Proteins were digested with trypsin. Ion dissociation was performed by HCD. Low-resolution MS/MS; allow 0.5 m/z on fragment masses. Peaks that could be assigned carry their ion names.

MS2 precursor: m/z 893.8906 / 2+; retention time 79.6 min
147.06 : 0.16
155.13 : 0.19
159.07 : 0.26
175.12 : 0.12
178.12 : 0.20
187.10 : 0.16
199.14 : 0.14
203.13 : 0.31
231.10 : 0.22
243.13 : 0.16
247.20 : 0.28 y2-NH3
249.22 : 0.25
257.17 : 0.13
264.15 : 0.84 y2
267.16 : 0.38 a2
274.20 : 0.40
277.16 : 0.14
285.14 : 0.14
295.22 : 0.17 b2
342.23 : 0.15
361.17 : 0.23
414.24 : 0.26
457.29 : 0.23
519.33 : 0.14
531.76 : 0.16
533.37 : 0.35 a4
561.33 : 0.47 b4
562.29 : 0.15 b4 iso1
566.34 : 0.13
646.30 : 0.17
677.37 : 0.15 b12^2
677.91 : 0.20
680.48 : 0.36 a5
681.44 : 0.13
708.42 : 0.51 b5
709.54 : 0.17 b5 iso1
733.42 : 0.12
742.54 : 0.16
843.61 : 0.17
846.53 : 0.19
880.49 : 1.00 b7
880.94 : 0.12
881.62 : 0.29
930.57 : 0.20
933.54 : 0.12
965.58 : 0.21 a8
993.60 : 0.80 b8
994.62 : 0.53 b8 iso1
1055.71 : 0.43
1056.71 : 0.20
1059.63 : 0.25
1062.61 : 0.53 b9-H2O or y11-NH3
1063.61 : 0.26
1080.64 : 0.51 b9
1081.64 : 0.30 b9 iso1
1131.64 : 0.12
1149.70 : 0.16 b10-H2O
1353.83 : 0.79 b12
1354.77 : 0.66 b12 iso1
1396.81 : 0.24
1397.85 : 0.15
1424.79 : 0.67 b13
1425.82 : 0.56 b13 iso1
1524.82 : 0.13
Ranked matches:
- FFEHFGDLSSADAVMN [high]
Monoisotopic mass: 1785.7668 Da | Explained intensity: 57% | Cleavages seen: 9 of 15 | Specificity: one end was not made by the enzyme | Stretches of unproven order: E3-H4, G6-D7, S10-D12, M15-N16